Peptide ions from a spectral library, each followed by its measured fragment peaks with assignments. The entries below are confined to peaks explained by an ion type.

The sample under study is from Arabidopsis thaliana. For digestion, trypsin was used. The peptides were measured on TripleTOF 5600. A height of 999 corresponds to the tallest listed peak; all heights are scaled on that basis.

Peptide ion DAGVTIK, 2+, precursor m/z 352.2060
-----
129.103 ... 23 "y1-H2O"
130.084 ... 13 "y1-NH3"
147.115 ... 31 "y1"
159.077 ... 163 "a2"
187.072 ... 114 "b2"
244.090 ... 43 "b3"
258.147 ... 44 "internal-GVT"
260.200 ... 39 "y2"
294.693 ... 21 "y6²⁺"
343.195 ... 56 "precursor-H2O²⁺"
361.247 ... 148 "y3"
426.200 ... 15 "b5-H2O"
442.298 ... 13 "y4-H2O"
460.312 ... 49 "y4"
499.326 ... 26 "y5-H2O"
517.336 ... 999 "y5"
539.281 ... 23 "b6-H2O"
557.288 ... 13 "b6"
588.369 ... 87 "y6"
-----
ID confidence: 0.99

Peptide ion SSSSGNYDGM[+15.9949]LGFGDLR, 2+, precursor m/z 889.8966
-----
288.207 ... 937 "y2"
346.141 ... 220 "internal-SSGN"
460.259 ... 204 "y4"
607.320 ... 124 "y5"
664.346 ... 999 "y6"
683.253 ... 124 "b7"
981.494 ... 937 "y9"
1032.520 ... 559 "y10-CH4SO"
1096.505 ... 887 "y10"
1259.583 ... 620 "y11"
1430.632 ... 186 "y13"
1604.724 ... 310 "y15"
-----
ID confidence: 0.99

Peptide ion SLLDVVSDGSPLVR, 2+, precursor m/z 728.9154
-----
173.131 ... 138 "a2"
201.124 ... 178 "b2"
274.191 ... 75 "y2"
314.204 ... 138 "b3"
411.223 ... 138 "b4-H2O"
429.231 ... 230 "b4"
467.294 ... 138 "y4-NH3"
484.328 ... 178 "y4"
510.293 ... 161 "b5-H2O"
528.303 ... 201 "b5"
627.376 ... 46 "b6"
628.384 ... 482 "y6"
743.406 ... 253 "y7"
812.434 ... 63 "y8-H2O"
830.448 ... 999 "y8"
929.502 ... 936 "y9"
1028.576 ... 321 "y10"
1143.598 ... 350 "y11"
1256.676 ... 267 "y12"
-----
ID confidence: 0.99

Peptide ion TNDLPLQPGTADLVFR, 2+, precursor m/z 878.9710
-----
216.098 ... 69 "b2"
322.183 ... 31 "y2"
327.168 ... 43 "internal-PGTA"
331.125 ... 505 "b3"
534.339 ... 193 "y4"
541.264 ... 86 "b5"
543.295 ... 38 "y10-H2O²⁺"
649.367 ... 31 "y5"
654.342 ... 38 "b6"
657.376 ... 69 "y12²⁺"
764.394 ... 46 "b7-H2O"
782.418 ... 61 "b7"
821.461 ... 23 "y7"
957.512 ... 88 "y9-H2O"
975.530 ... 999 "y9"
1085.591 ... 31 "y10-H2O"
1086.561 ... 69 "y10-NH3"
1103.590 ... 92 "y10"
1216.673 ... 56 "y11"
1296.704 ... 69 "y12-NH3"
1313.726 ... 769 "y12"
1541.832 ... 23 "y14"
-----
ID confidence: 0.99